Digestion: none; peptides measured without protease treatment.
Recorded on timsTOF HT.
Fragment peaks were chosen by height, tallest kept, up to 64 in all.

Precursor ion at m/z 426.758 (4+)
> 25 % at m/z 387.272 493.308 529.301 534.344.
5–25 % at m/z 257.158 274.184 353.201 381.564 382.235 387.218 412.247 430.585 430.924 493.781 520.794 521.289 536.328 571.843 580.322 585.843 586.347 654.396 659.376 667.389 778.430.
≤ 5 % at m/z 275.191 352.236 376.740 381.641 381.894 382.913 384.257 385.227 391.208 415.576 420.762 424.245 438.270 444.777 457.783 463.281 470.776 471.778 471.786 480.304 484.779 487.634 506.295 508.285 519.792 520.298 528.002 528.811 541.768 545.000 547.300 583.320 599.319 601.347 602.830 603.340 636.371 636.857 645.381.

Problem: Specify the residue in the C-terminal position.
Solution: R (arginine).

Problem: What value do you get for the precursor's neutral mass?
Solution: M = (m/z − 1.00728) × 4 = 1703.003 Da.

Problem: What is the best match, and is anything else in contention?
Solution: AYRPIRKGDIFLVR
How sure: firm, 99%

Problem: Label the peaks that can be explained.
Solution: y2-NH3 (257.158), y2 (274.184), b9(3+) (353.201), y3 (387.272), b3 (391.208), b8(2+) (471.786), b9-H2O(2+) (520.298), b9-NH3(2+) (520.794), b9(2+) (529.301), y4 (534.344), y13(3+) (545.000), b10(2+) (585.843), b10(2+) 13C (586.347), b5 (601.347), b11(2+) (659.376), int(PIRKGD) (667.389)

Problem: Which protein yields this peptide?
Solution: Transitional endoplasmic reticulum ATPase (Vcp, Q01853), residues 142 to 155.